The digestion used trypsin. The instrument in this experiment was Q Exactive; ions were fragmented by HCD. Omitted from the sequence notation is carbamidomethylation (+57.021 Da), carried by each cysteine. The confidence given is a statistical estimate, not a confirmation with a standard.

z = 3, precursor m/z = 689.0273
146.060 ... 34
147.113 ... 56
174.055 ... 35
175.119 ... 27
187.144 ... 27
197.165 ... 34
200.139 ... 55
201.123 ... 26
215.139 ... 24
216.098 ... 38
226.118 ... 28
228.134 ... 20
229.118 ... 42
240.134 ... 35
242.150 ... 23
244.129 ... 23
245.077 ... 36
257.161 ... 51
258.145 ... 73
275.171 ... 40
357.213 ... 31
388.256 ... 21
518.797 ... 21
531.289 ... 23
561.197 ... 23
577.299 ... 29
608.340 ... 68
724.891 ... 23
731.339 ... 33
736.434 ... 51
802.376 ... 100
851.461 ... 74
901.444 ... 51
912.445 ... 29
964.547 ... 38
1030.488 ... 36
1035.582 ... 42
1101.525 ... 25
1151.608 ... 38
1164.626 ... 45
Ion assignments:
ion	m/z
y(1)	147.113
y(2)	275.171
y(3)	388.256
y(5)	608.340
y(6)	736.434
y(7)	851.461
y(8)	964.547
y(9)	1035.582
y(10)	1164.626
y(14)²⁺	724.891
y(17)²⁺	912.445
b(3)	357.213
b(7)	731.339
b(8)	802.376
b(9)	901.444
b(10)	1030.488
b(11)	1101.525
y(2)-H2O	257.161
y(2)-NH3	258.145
int(ID-CO)	201.123
int(GAV)	228.134
int(ID)	229.118
int(IQ)	242.150
int(DK)	244.129
int(DE)	245.077
Potential peptides:
* KIDEMGGAVEAIDKGYIQK 99%
Modified residues: none | Calculated monoisotopic mass: 2064.0561 Da | Intensity explained: 69% | Bonds covered: 14 of 18